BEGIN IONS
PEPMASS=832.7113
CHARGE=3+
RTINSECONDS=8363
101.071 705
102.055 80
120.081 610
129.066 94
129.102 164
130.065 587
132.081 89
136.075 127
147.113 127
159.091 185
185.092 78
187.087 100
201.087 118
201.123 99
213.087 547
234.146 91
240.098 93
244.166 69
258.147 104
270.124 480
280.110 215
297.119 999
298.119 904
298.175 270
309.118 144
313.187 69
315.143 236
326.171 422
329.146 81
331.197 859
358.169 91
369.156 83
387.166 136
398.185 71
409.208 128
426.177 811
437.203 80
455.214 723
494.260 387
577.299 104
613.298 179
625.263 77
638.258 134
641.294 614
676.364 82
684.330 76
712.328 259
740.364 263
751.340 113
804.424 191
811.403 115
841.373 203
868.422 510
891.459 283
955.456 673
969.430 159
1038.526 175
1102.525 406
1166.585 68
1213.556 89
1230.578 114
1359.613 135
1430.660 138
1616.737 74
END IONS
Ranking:
1. (pyro)-QWQPDIEWAEQFSGAVM(ox)YPSK, 99%
Mods: cyclisation to pyroglutamate on the N-terminus and oxidation on M17 | Elemental formula: C115H158N26O35S | Bonds covered: 18 of 20 | Order taken from the database: Q1-W2, P4-D5
Identified fragments:
* 101.071 = immonium Q
* 102.055 = immonium E
* 120.081 = immonium F
* 129.066 = internal GA
* 129.102 = y1-H2O
* 136.075 = immonium Y
* 147.113 = y1
* 159.091 = immonium W
* 185.092 = internal PS
* 201.087 = internal AE
* 213.087 = internal PD
* 234.146 = y2
* 270.124 = a2
* 280.110 = b2-H2O
* 298.119 = b2
* 313.187 = y3-H2O
* 315.143 = internal WQ
* 326.171 = internal PDI
* 329.146 = internal AEQ
* 331.197 = y3
* 369.156 = internal EWA-H2O
* 387.166 = internal EWA
* 398.185 = a3
* 426.177 = b3
* 455.214 = internal PDIE
* 494.260 = y4
* 577.299 = y5-CH4SO
* 638.258 = b5
* 641.294 = y5
* 676.364 = y6-CH4SO
* 712.328 = internal PDIEWA
* 740.364 = y6
* 751.340 = b6
* 804.424 = y8-CH4SO
* 811.403 = y7
* 868.422 = y8
* 891.459 = y9-CH4SO
* 955.456 = y9
* 1038.526 = y10-CH4SO
* 1102.525 = y10
* 1166.585 = y11-CH4SO
* 1213.556 = y11-NH3
* 1230.578 = y11
* 1359.613 = y12
* 1430.660 = y13
* 1616.737 = y14

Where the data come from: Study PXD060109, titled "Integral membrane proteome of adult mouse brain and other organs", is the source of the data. This sample is of Mus musculus origin. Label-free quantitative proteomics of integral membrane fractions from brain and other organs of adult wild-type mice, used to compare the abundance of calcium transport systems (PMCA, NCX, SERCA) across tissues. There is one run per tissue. Recorded for this sample: genotype: wild type; material: heart; extract: integral membrane fraction (carbonate-extracted); time: adult. The protease used was trypsin.